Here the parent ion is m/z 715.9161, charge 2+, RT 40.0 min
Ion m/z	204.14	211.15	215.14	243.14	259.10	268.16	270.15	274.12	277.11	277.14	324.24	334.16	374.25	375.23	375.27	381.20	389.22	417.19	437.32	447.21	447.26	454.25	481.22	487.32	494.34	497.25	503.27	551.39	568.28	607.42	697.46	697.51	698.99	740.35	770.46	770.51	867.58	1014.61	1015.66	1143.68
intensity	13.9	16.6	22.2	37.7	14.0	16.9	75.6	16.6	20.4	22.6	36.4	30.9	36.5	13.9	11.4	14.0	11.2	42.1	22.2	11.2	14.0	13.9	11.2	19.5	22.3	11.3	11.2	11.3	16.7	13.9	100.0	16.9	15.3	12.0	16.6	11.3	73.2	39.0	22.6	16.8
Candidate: SSLEFGIPLIIGGK (confident, 99%)
PTMs: none
Elemental formula: C67H111N15O19
Calculated monoisotopic mass: 1429.8181 Da
Matched intensity: 52%
Cleavages seen: 7 of 13
Protein match: Agglutinin (COLO4_27137, A0A1R3HSN4)
Taxon: Corchorus olitorius
Precursor neutral mass: 1429.818 Da
Peak assignments: 697.46 y7 | 270.15 b3-H2O | 867.58 y9 | 417.19 b4 | 1014.61 y10 | 374.25 y4 | 494.34 internal PLIIG | 437.32 internal IPLI | 487.32 y5 | 268.16 internal GIP | 1143.68 y11 | 211.15 internal IP | 204.14 y2

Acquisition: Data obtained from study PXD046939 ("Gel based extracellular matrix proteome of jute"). Source species: Corchorus olitorius. Seedling ECM isolated by grinding, washing, CaCl2 extraction, filtration, concentration and dialysis; 1-D SDS-PAGE, Coomassie staining, in-gel trypsin digestion of bands; Eksigent nanoLC C18 on TripleTOF 6600, positive IDA mode. The sample: strain: O-4; material: seedling. For digestion, trypsin was used. These spectra were measured on TripleTOF 6600.